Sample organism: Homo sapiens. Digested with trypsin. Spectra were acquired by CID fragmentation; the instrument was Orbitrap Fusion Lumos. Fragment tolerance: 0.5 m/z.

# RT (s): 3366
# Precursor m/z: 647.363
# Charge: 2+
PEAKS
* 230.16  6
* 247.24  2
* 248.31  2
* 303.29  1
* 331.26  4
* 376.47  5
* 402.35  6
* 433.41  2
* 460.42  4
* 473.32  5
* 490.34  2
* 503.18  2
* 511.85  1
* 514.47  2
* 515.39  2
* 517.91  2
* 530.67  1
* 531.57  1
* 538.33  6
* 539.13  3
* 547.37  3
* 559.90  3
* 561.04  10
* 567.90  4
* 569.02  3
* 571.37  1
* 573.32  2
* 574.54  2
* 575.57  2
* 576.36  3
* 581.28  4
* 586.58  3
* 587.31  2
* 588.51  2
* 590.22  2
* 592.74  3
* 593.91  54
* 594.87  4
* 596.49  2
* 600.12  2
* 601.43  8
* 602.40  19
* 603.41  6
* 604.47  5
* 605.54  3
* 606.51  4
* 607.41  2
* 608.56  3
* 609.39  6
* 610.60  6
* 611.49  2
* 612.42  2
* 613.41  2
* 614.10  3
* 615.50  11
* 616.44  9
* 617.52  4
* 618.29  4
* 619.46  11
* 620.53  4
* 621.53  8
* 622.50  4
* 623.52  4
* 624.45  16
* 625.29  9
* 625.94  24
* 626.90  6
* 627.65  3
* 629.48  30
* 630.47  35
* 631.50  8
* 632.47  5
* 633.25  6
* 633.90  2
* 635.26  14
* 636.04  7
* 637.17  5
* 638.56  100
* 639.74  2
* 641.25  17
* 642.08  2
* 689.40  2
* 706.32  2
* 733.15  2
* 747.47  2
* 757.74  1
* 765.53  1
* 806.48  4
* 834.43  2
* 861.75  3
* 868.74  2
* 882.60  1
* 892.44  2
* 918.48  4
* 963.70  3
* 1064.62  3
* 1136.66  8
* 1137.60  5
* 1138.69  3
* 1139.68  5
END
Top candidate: [TMT6plex]-TETWNGK[TMT6plex] [0.98]
Modified residues: a TMT 6/10/11-plex tag on the N-terminus and a TMT 6/10/11-plex tag on K7
Elemental formula: C52[13C]8H94N12[15N]2O17
Monoisotopic mass: 1292.7130 Da
Matched intensity: 20%
Cleavages seen: 5 of 6
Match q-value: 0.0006
Protein match: Arrestin domain-containing protein 3 (ARRDC3, Q96B67)
Position in protein: 260-266
Residues whose order the peaks leave open: N5-G6
Annotation:
m/z 376.47: y1
m/z 547.37: y3
m/z 834.43: y5
m/z 331.26: b1
m/z 460.42: b2
m/z 561.04: b3
m/z 918.48: b6
m/z 638.56: precursor-H2O++